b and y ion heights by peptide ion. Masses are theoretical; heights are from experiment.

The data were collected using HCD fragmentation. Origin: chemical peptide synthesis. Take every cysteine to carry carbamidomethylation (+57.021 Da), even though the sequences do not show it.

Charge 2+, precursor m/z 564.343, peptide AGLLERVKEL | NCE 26
129.066 2 b2
132.102 4 y1
242.150 24 b3
261.145 12 y2
355.234 5 b4
387.229 1 y6++
389.239 9 y3
434.274 10 b8++
443.771 16 y7++
484.277 2 b5
488.308 3 y4
498.795 100 b9++
500.314 22 y8++
528.824 21 y9++
640.378 6 b6
644.409 11 y5
739.446 17 b7
773.452 29 y6
867.541 47 b8
886.536 26 y7
999.620 3 y8
1056.641 1 y9

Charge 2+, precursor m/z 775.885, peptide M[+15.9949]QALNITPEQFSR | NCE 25
175.119 3 y1
262.151 6 y2
276.101 46 b2
347.138 58 b3
409.219 5 y3
460.222 28 b4
537.278 5 y4
546.278 2 y9++
574.265 17 b5
666.321 2 y5
687.349 32 b6
702.367 1 y12++
763.373 92 y6
788.397 17 b7
864.421 100 y7
977.505 32 y8
1014.492 1 b9
1091.548 71 y9
1142.551 1 b10
1204.632 40 y10
1275.669 35 y11
1289.620 1 b11
1376.651 1 b12
1403.728 1 y12

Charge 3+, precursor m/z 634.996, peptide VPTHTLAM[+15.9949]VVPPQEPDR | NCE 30
175.119 7 y1
197.128 1 b2
371.180 7 y6++
387.199 4 y3
419.706 42 y7++
434.223 40 b8++
435.235 1 b4
483.758 10 b9++
516.241 1 y4
536.283 1 b5
644.300 1 y5
720.404 6 b7
741.353 13 y6
838.405 100 y7
867.439 27 b8
937.474 3 y8
966.508 24 b9
1065.576 8 b10